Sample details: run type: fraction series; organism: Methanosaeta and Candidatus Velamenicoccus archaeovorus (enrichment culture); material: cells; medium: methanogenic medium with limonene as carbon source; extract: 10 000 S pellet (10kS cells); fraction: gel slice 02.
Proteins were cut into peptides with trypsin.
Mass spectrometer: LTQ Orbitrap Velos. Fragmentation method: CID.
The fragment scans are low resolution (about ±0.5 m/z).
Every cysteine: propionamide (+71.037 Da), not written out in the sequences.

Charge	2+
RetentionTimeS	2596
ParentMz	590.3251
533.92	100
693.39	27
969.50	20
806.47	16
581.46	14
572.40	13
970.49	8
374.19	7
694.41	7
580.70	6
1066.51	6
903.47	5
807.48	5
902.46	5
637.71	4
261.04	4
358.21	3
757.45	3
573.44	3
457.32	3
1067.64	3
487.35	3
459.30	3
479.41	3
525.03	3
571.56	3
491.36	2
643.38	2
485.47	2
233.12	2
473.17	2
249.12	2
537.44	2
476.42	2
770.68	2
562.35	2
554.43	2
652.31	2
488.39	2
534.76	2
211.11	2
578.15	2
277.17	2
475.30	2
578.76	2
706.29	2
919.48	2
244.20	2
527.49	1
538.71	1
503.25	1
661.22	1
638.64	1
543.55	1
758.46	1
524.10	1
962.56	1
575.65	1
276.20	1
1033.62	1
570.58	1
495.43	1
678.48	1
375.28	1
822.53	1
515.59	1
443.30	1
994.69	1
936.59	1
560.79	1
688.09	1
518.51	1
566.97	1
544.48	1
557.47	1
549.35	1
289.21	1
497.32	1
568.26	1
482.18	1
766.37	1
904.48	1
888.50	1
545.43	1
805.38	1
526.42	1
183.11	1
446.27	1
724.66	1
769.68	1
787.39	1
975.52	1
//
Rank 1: IPYITTMAAAK - 99%
Formula: C54H90N12O15S
Bonds covered: 5 of 10
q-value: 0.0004
Residues whose order the peaks leave open: M7-K11
Peaks accounted for:
| m/z | ion |
|---|---|
| 533.92 | y10²⁺ |
| 693.39 | y7 |
| 969.50 | y9 |
| 806.47 | y8 |
| 581.46 | parent-H2O²⁺ |
| 970.49 | y9+i |
| 374.19 | b3 |
| 694.41 | y7+i |
| 1066.51 | y10 |
| 807.48 | y8+i |
| 1067.64 | y10+i |
| 487.35 | b4 |
| 459.30 | a4 |
| 491.36 | y5 |
| 485.47 | y9²⁺ |
| 375.28 | b3+i |